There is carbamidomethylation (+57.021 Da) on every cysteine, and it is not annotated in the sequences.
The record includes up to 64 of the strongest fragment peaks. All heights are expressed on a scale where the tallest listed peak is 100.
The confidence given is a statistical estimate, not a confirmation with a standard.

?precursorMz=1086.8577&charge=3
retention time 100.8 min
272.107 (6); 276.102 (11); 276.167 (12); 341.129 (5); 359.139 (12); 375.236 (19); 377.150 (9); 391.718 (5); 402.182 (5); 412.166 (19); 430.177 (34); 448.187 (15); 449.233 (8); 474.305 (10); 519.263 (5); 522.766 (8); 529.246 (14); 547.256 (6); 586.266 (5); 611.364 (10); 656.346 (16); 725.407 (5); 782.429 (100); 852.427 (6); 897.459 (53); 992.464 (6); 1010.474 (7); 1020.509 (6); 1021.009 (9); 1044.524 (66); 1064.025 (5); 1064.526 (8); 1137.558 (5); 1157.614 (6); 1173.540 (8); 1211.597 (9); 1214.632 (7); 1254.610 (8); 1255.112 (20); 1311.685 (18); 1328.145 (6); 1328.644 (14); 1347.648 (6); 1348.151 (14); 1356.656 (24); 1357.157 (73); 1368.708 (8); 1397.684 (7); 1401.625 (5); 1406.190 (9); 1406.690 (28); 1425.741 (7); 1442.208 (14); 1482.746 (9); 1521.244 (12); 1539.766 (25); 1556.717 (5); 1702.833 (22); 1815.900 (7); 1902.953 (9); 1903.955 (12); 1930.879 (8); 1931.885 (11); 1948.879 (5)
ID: SMGTAVGFSFFSHSIYGGGGPGIFN(deam)GNHVVTR
How sure: 99%
Modified residues: deamidation on N25 | Formula: C147H212N40O43S | Monoisotopic mass: 3257.5353 Da | Backbone bonds with an ion: 26 of 31 | Order taken from the database: S1-G3, S9-F10, S14-I15, T31-R32
Identified fragments: 276.10: b3, 276.17: y2, 359.14: b4-H2O, 375.24: y3, 377.15: b4, 391.72: y7 2+, 430.18: b5-H2O, 448.19: b5, 449.23: y8 2+, 474.31: y4, 519.26: a6, 522.77: y9 2+, 529.25: b6-H2O, 547.26: b6, 586.27: b7-H2O, 611.36: y5, 656.35: y12 2+, 725.41: y6, 782.43: y7, 897.46: y8, 1020.51: y20 2+, 1021.01: y20 2+ isotope, 1044.52: y9, 1064.03: y21 2+, 1064.53: y21 2+ isotope, 1137.56: y22 2+, 1157.61: y10, 1214.63: y11, 1254.61: y24 2+, 1255.11: y24 2+ isotope, 1311.69: y12, 1328.15: y25 2+, 1328.64: y25 2+ isotope, 1347.65: y26-H2O 2+, 1348.15: y26-NH3 2+, 1356.66: y26 2+, 1357.16: y26 2+ isotope, 1368.71: y13, 1397.68: y27-NH3 2+, 1406.19: y27 2+, 1406.69: y27 2+ isotope, 1425.74: y14, 1482.75: y15, 1539.77: y16, 1556.72: b15, 1702.83: y17, 1902.95: y19, 1903.96: y19 isotope

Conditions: The sample under study is from Methanococcus maripaludis. Sample details: strain: JJ (DSM 2067); genome: CP026606; material: cells; medium: McSe medium. Enzyme used for proteolysis: trypsin. The instrument was Q Exactive, and the fragmentation method was HCD.